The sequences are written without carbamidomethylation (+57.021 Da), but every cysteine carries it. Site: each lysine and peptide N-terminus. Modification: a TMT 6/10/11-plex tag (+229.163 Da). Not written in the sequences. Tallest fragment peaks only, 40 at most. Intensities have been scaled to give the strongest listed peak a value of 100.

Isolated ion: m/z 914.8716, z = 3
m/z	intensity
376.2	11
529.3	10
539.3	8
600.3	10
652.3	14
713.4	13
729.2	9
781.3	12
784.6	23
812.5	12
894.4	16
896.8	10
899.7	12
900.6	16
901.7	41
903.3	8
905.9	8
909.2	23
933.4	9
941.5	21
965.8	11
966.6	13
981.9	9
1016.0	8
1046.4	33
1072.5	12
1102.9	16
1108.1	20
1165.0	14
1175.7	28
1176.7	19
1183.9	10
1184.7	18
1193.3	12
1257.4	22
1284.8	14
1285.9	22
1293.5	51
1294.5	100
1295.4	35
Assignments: 376.2 is y1 +K | 539.3 is y2 +Y | 652.3 is y3 +L | 894.4 is y5 +LE | 1175.7 is y8 +PIA | 901.7 is y13²⁺ | 1016.0 is y15²⁺ +VE | 1072.5 is y16²⁺ +L | 1108.1 is y17²⁺ +A | 1165.0 is y18²⁺ +N | 529.3 is b3 +GQN | 600.3 is b4 +A | 713.4 is b5 +L | 812.5 is b6 +V | 941.5 is b7 +E | 784.6 is b12²⁺ | 981.9 is b16²⁺ | 1046.4 is b17²⁺ +E | 1102.9 is b18²⁺ +L | 781.3 is y4 or y11²⁺ | 909.2 is precursor-H2O³⁺ | 1176.7 is y8 isotope
Top hit: GQNALVELQTQRPIALELYK
Estimated probability: 99%
Elemental formula: C118[13C]8H210N30[15N]2O35 | Calculated mass: 2741.5845 Da | Error: +3.1 ppm | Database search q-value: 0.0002 | Protein match: HBS1-like protein (HBS1L, Q9Y450) | Organism: Homo sapiens | Observed mass: 2741.593 Da | Residues whose order the peaks leave open: G1-Q2, L8-R12, P13-A15

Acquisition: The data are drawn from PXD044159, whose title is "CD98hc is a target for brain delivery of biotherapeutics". Species sampled: Homo sapiens. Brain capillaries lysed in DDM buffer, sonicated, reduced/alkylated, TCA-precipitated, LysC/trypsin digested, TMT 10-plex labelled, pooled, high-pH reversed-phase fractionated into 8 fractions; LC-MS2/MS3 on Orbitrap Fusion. The proteins were cleaved with trypsin. Instrument = Orbitrap Fusion; fragmentation = CID. Low-resolution MS/MS; allow 0.5 m/z on fragment masses.